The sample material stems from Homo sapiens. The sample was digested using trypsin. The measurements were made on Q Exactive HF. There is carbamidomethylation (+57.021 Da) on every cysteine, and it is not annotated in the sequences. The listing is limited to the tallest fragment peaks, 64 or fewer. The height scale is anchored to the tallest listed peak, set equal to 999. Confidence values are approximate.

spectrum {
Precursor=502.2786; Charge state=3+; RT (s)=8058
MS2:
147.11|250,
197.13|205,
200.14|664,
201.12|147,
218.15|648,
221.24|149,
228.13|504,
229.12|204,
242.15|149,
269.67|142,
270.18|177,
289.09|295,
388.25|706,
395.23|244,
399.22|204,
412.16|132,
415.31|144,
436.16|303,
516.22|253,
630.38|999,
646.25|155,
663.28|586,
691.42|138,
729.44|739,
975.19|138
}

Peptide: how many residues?
It has 13 residues.

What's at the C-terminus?
Lysine, symbol K.

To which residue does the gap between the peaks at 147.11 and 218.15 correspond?
The gap equals 71.04 and corresponds to alanine (A), which has a residue mass of 71.04.

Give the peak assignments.
147.11 (y1 +K), 218.15 (y2 +A), 388.25 (y4 +GL), 630.38 (y6 +EI), 228.13 (b2 +NI), 516.22 (b4 +CQ), 201.12 (y2-NH3), 200.14 (a2), 229.12 (int. VE), 242.15 (int. GLA), 289.09 (int. CQ), 399.22 (int. VEIG)

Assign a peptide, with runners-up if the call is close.
NICQFLVEIGLAK, very high

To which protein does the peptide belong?
Eukaryotic translation initiation factor 1 (EIF1, P41567), residues 92 to 104.

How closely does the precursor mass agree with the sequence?
Calculation gives m/z 502.2779, hence an error of +1.4 ppm.

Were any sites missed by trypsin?
No site was missed.